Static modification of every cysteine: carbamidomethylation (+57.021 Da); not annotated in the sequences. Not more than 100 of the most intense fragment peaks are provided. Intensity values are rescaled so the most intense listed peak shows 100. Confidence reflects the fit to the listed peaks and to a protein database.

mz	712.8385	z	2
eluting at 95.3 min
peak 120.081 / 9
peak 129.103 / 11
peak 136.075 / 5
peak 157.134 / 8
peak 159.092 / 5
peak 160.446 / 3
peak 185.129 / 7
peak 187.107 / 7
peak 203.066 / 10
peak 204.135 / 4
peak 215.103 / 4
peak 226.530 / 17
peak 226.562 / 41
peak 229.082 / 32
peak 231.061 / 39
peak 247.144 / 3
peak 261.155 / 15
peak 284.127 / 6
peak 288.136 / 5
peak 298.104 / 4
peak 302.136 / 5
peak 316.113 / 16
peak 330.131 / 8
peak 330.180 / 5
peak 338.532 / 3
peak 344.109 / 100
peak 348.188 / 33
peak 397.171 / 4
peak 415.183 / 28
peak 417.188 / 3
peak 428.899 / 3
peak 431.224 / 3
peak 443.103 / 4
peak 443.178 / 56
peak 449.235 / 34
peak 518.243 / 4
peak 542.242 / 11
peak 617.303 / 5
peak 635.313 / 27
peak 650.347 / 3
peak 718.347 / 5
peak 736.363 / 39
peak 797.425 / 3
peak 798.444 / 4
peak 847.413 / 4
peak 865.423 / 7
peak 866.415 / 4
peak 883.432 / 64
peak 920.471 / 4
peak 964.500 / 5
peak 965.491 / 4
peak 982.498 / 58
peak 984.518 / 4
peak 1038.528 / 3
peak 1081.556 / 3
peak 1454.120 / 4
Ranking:
#1 (+42.01)-ADDVVFTWTSGGK, 0.99
Chemical formula: C64H93N15O22; Calculated mass: 1423.6620 Da; Mass error: +0.3 ppm; Matched intensity: 80%; From protein: Uncharacterized protein (FOMPIDRAFT_1062930, S8DQJ9); Protein positions: 2-14; Measured neutral mass: 1423.662 Da; Residues the ladder does not order: A1-D2, G12-K13
Peaks accounted for: 120.08 [immonium F], 129.10 [y(1)-18], 159.09 [immonium W], 187.11 [y(2)-17], 203.07 [DD-28 internal], 204.14 [y(2)], 215.10 [DV internal], 229.08 [b(2)], 231.06 [DD internal], 247.14 [VF internal], 261.16 [y(3)], 288.14 [TW internal], 316.11 [a(3)], 330.13 [DDV internal], 330.18 [y(4)-18], 344.11 [b(3)], 348.19 [y(4)], 415.18 [a(4)], 431.22 [y(5)-18], 443.18 [b(4)], 449.24 [y(5)], 542.24 [b(5)], 617.30 [y(6)-18], 635.31 [y(6)], 718.35 [y(7)-18], 736.36 [y(7)], 865.42 [y(8)-18], 883.43 [y(8)], 982.50 [y(9)]

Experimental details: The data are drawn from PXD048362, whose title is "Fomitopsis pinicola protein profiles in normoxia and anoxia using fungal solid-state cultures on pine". organism=Fomitopsis pinicola. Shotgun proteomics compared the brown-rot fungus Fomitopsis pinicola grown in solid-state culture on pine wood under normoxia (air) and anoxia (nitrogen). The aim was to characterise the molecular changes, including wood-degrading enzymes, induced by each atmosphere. For digestion, trypsin was used. The mass spectrometer used for acquisition was Orbitrap Exploris 480.